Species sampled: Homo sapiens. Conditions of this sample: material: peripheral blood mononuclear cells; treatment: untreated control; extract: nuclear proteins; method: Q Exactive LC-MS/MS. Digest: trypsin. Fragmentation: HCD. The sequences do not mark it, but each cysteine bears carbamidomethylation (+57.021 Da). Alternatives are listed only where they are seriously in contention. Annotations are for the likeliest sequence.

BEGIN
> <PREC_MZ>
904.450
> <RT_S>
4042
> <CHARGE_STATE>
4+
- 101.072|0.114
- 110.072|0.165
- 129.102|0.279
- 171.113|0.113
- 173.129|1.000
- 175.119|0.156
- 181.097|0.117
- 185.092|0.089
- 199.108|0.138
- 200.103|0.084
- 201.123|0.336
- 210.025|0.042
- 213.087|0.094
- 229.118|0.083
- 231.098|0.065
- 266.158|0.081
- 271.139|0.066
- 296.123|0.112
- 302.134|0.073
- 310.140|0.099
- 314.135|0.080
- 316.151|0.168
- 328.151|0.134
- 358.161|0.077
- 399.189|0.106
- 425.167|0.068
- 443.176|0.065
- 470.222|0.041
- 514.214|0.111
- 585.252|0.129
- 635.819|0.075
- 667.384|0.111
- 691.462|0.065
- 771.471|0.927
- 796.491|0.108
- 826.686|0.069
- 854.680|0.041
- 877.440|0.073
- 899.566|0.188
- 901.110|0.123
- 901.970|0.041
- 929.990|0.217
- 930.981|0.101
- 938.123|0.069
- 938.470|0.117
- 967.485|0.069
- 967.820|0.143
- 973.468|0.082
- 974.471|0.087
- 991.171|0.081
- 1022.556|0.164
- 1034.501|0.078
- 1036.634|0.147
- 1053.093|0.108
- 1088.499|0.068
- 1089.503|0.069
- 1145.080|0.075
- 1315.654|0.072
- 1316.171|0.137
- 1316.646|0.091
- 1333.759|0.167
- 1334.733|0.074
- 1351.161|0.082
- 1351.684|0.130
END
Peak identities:
y1 +R 175.119
y7 771.471
y8 +K 899.566
y9 +H 1036.634
y12 +PAE 1333.759
y12++ 667.384
y17++ 929.990
y19++ +GK 1022.556
y25++ 1315.654
y25+++ 877.440
y26++ +A 1351.161
y26+++ 901.110
y28+++ +AQ 967.485
y29+++ +A 991.171
b2 +TV 201.123
b3 +D 316.151
a2 173.129
internal GL 171.113
internal PT-H2O 181.097
internal PS 185.092
internal PT 199.108
internal AQ 200.103
internal DP 213.087
internal LD 229.118
internal TE 231.098
internal AAQ 271.139
internal DPT-H2O 296.123
internal TEA 302.134
internal PTE-H2O 310.140
internal DPT 314.135
internal PTE 328.151
internal LDE 358.161
internal PTEA 399.189
internal DPTE 443.176
internal PTEAA 470.222
imm Q 101.072
imm H 110.072
y28+++ 13C 967.820
Possible sequences:
- TVDPTEAAQAGGLDEDGKGPEQNPAEHKPSVIVTR at M+1, probability 85%
- other, probability 15%
Modified residues: none; Formula: C152H245N45O57; Monoisotopic mass: 3612.7656 Da; Intensity explained: 72%; Backbone bonds with an ion: 13 of 34; Taxon: Homo sapiens; Order taken from the database: T1-V2, P4-E6, A8-Q9, G11-D16, G17-K18, G19-N23, P24-E26, P29-T34